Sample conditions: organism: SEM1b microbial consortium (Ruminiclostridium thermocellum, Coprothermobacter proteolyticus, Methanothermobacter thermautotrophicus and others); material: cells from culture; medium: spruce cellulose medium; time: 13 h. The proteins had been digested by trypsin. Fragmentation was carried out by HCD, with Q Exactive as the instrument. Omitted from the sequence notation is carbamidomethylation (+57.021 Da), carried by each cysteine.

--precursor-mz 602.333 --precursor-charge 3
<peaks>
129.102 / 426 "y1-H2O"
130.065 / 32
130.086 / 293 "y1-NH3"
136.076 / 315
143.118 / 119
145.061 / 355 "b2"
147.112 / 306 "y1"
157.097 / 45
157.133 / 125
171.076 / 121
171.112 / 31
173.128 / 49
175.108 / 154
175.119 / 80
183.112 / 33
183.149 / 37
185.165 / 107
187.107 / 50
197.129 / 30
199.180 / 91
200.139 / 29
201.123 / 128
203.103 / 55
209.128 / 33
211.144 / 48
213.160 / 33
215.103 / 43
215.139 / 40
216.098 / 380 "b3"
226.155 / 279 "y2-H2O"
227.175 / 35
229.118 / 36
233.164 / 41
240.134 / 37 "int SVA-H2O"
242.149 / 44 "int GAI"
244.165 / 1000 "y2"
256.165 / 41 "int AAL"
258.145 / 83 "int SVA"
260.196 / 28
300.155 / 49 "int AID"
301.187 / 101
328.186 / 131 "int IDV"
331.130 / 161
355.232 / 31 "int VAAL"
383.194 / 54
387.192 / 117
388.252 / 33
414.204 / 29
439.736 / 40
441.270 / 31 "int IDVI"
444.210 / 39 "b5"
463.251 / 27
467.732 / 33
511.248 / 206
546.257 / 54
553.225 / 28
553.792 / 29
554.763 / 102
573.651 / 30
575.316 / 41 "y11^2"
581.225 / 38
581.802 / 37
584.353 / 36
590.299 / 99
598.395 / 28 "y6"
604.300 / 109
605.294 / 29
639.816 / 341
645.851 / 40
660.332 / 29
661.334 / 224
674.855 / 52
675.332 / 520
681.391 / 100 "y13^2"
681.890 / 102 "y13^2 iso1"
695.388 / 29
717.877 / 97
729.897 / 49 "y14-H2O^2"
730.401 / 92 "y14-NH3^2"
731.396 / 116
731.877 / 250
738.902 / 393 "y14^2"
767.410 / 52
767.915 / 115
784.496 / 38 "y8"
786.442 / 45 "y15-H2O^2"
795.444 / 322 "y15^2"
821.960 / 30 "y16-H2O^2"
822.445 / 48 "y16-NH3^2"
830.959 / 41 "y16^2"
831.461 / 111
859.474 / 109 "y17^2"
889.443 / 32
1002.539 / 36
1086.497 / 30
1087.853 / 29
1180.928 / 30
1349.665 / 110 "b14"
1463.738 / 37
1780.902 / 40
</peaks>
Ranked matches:
#1 SGAIDVIVIDSVAALVPK plus a potassium ion in place of a proton (+37.956 Da), site not determined 0.90